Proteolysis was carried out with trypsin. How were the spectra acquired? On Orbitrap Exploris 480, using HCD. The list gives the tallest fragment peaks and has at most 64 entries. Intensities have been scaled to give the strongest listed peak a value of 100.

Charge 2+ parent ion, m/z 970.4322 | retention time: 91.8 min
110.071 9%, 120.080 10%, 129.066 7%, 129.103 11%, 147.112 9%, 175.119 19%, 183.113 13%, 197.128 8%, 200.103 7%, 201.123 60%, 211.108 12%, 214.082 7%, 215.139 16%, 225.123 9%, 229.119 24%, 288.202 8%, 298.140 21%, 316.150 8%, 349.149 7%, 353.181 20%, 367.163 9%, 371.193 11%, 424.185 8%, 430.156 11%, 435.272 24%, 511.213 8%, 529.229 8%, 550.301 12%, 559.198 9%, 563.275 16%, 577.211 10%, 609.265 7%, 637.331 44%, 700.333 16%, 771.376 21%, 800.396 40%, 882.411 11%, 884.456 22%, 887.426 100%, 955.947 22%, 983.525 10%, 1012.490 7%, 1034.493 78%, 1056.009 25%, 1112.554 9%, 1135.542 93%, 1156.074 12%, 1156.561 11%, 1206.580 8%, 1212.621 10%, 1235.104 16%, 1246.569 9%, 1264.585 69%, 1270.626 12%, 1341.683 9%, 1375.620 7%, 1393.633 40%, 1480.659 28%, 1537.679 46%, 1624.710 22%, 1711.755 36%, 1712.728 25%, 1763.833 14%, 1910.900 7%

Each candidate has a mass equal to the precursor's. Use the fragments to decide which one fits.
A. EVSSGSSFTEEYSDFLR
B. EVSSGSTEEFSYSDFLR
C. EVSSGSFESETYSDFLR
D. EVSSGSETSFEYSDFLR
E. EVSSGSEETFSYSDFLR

E.

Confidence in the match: 0.99
Annotated peaks: y(7) = 887.426 | y(9) = 1135.542 | y(8) = 1034.493 | y(10) = 1264.585 | a(2) = 201.123 | y(13) = 1537.679 | y(5) = 637.331 | y(11) = 1393.633 | y(6) = 800.396 | y(15) = 1711.755 | y(12) = 1480.659 | b(2) = 229.119 | y(3) = 435.272 | y(14) = 1624.710 | b(3)-18 = 298.140 | y(1) = 175.119 | b(2)-18 = 211.108 | y(4) = 550.301 | F immonium = 120.080 | y(10)-18 = 1246.569 | b(6)-18 = 529.229 | y(2) = 288.202 | b(3) = 316.150 | y(11)-18 = 1375.620